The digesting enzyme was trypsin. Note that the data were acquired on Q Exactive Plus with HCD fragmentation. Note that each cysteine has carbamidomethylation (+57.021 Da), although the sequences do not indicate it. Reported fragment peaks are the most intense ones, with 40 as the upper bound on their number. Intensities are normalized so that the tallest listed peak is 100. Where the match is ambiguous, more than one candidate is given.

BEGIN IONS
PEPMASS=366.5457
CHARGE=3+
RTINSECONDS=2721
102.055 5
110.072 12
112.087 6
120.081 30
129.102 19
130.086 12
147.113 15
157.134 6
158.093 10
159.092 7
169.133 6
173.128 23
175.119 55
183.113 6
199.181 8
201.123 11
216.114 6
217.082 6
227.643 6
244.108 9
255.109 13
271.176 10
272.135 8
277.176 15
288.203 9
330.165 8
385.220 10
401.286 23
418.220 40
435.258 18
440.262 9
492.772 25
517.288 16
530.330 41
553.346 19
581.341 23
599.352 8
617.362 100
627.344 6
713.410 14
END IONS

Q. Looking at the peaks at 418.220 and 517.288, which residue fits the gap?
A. The residue mass of valine (V) is 99.068, which matches the gap of 99.068.

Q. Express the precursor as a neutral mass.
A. Evaluating 3 × (m/z − 1.00728) gives 1096.615 Da.

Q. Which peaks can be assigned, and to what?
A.
112.09 imm R-NH3
158.09 y1-NH3
159.09 imm W
175.12 y1
201.12 a2
385.22 b3
418.22 y3
435.26 y7++
492.77 y8++
517.29 y4
553.35 a5
581.34 b5
713.41 y6

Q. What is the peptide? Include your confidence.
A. LDRPVVGWR
Confidence in the match: confident

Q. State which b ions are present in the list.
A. b3 and b5.

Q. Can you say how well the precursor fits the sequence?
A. Computed m/z 366.5453, giving +1.0 ppm error.

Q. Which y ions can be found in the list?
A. y1, y3, y4, y6, y7 and y8.